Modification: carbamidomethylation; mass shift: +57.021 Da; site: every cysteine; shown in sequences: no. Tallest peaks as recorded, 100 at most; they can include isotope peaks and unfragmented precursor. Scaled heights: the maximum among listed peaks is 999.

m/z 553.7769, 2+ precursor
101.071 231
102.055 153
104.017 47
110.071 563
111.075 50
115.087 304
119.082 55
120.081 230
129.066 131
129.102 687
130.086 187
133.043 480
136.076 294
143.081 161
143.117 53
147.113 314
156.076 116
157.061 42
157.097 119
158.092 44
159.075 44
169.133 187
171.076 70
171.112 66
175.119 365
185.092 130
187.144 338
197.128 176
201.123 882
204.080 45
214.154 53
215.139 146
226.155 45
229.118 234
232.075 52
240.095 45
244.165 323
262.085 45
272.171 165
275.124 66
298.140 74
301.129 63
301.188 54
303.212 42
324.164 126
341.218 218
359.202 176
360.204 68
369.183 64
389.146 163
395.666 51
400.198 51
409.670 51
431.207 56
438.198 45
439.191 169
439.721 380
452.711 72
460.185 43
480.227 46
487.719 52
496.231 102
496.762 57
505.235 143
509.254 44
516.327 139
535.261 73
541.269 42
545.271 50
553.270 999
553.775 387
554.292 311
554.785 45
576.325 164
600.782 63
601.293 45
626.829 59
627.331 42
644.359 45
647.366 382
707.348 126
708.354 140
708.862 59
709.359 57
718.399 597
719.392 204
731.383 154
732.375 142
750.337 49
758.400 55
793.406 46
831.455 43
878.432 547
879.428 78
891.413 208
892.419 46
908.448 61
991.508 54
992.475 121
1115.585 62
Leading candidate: DLCAACLRK
Confidence: 99%
PTMs: only the fixed ones
Monoisotopic mass: 1105.5372 Da
Backbone bonds with an ion: 7 of 8
Protein match: Leucine-rich repeat-containing protein 18 (LRRC18, Q8N456)
Residues: 205-213
Taxon: Homo sapiens
Ions assigned:
201.123 a2
129.102 y1-H2O
718.399 y6
878.432 y7
133.043 Imm-C(cam)
553.775 precursor 2+
647.366 y5
439.721 y7 2+
147.113 y1
229.118 b2
130.086 y1-NH3
576.325 y4
389.146 b3
879.428 y7 13C
431.207 y7-NH3 2+
991.508 y8
545.271 precursor-NH3 2+
460.185 b4
303.212 y2

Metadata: Taxon: Homo sapiens. Experimental condition: material: ejaculated spermatozoa. Enzymatic digestion was performed using trypsin. Frag. method: HCD.